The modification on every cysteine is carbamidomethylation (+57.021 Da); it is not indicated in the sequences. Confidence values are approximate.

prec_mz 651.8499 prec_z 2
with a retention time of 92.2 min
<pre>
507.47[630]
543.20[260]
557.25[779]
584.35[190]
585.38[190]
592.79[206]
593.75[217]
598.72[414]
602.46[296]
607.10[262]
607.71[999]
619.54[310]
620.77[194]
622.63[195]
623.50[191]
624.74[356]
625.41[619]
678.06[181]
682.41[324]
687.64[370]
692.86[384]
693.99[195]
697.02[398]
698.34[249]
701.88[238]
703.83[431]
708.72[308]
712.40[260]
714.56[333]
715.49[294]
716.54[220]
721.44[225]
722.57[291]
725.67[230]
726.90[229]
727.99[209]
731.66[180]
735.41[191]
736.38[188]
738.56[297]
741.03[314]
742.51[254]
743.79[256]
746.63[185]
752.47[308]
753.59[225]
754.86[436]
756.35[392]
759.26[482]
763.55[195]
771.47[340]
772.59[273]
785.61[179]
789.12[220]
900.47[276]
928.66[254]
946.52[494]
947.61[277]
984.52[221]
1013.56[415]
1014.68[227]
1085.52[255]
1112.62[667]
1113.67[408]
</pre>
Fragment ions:
752.47  y7+
946.52  y9+
771.47  b7+
900.47  b8+
1013.56  b9+
507.47  b9++
1112.62  b10+
947.61  y9+ M+1
1014.68  b9+ M+1
1113.67  b10+ M+1
Proposed sequence: DIKPPGYELVTA [confident, 99%]
Mods: none; Formula: C60H95N13O19; Precursor mass error: -1.1 ppm; Explained intensity: 20%; Backbone bonds with an ion: 6 of 11; Source protein: Splicing factor U2AF 59 kDa subunit (prp2, P36629); Residues: 136-147; Protein's organism: Schizosaccharomyces pombe; Precursor neutral mass: 1301.685 Da

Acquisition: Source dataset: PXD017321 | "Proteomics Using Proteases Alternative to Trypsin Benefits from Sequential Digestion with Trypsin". The sample was taken from Schizosaccharomyces pombe OY26. Sample details: strain: oy26; material: whole cell lysate; extract: in-gel digest with AspN. Digest: Asp-N. MS/MS on LTQ Orbitrap Elite, fragmentation by CID. Fragments were measured at unit resolution, so match them within 0.5 m/z.